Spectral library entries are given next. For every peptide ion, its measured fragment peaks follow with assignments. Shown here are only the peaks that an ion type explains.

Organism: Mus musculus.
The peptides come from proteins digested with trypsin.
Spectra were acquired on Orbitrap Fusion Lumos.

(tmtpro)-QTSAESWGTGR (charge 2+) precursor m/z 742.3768
(112.087; 77) = immonium R-NH3
(157.108; 86) = y1-H2O
(158.092; 422) = y1-NH3
(159.091; 400) = immonium W
(175.119; 704) = y1
(215.114; 221) = y2-NH3
(232.140; 180) = y2
(288.119; 85) = int SAE
(305.214; 436) = cleaved tag
(373.182; 146) = y4-NH3
(390.209; 292) = y4
(405.278; 157) = a1
(433.273; 405) = b1
(534.321; 68) = b2
(559.263; 80) = y5-NH3
(576.289; 244) = y5
(603.342; 97) = b3-H2O
(621.352; 128) = b3
(646.294; 97) = y6-NH3
(663.321; 1000) = y6
(692.390; 148) = b4
(792.365; 147) = y7
(793.438; 87) = a5
(821.433; 259) = b5
(863.400; 120) = y8
(890.452; 110) = b6-H2O
(908.465; 147) = b6
(932.414; 69) = y9-H2O
(950.430; 200) = y9
(1051.479; 266) = y10
Assignment confidence: secure

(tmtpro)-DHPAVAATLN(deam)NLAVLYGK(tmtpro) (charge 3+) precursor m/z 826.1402
(110.071; 297) = immonium H
(136.075; 275) = immonium Y
(141.102; 56) = int PA-CO
(169.097; 102) = int PA
(185.128; 33) = int LA
(228.134; 34) = int NL
(230.077; 89) = int N(deam)N
(235.118; 47) = int HP
(268.165; 79) = int PAV
(279.153; 83) = b2(2+)
(284.196; 50) = int LAV
(305.214; 332) = cleaved tag
(327.680; 128) = b3(2+)
(339.203; 42) = int PAVA
(343.161; 88) = int LN(deam)N
(392.246; 54) = a1
(420.241; 315) = b1
(451.320; 638) = y1
(491.316; 33) = y2-NH3
(508.341; 561) = y2
(511.290; 33) = int PAVAAT
(529.305; 96) = a2
(534.293; 114) = b8(2+)
(557.300; 915) = b2
(648.349; 52) = b10(2+)
(671.404; 472) = y3
(697.395; 281) = a4
(725.390; 875) = b4
(752.904; 60) = b12-H2O(2+)
(784.488; 301) = y4
(796.463; 96) = a5
(824.458; 1000) = b5
(883.556; 173) = y5
(895.495; 866) = b6
(954.591; 115) = y6
(966.532; 513) = b7
(1049.569; 898) = b8-H2O
(1067.582; 54) = b8
(1162.649; 97) = b9-H2O
(1295.697; 41) = b10
(1409.734; 158) = b11
(1522.817; 186) = b12
Assignment confidence: secure